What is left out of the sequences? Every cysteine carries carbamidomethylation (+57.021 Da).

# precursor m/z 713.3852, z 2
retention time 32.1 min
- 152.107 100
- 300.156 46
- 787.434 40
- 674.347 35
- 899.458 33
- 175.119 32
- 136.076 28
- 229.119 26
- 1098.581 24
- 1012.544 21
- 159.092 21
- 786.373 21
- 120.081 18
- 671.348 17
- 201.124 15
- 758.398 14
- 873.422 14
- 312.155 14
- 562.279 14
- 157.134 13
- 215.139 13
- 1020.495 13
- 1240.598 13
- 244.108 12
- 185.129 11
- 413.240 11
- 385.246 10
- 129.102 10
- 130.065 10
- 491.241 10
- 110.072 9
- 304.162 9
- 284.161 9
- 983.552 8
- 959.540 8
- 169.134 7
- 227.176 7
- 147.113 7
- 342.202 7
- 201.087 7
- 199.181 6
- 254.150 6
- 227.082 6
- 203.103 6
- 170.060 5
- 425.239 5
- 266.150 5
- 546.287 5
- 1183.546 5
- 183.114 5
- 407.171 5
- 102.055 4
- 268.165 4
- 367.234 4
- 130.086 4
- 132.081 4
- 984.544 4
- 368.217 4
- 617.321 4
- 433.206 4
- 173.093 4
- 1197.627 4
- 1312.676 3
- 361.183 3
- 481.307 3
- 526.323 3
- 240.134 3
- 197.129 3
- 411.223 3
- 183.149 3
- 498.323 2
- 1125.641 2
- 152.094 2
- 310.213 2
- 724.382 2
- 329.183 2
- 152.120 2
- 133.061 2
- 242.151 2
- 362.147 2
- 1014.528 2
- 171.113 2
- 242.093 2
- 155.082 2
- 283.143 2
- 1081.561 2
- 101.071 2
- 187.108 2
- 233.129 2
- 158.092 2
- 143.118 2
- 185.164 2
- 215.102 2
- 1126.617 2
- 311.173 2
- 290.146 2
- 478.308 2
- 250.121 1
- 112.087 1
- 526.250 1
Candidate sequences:
1) LDVDK(+68.03)LGALEER (prob. 99%)
Calculated monoisotopic mass: 1424.7511 Da
Precursor mass error: +3.3 ppm
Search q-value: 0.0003
Residues the ladder does not order: none
Ion assignments: y1 at 175.119; y2 at 304.162; y3 at 433.206; y4 at 546.287; y5 at 617.321; y6 at 674.347; y7 at 787.434; y8 at 983.552; y9 at 1098.581; y11 at 1312.676; b2 at 229.119; y1-17 at 158.092; y9-17 at 1081.561; a2 at 201.124; int LGA at 242.151; int K(+68.03)LG at 367.234; int VDK(+68.03) at 411.223; int DK(+68.03)L at 425.239; int DVDK(+68.03) at 526.250; immonium E at 102.055; immonium R-17 at 112.087

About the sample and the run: Taxon: Escherichia coli. The sample: material: whole-cell protein; genotype: wild type; extract: crotonyl-lysine peptide enrichment. Digestion protease: trypsin. Acquired on Q Exactive with HCD.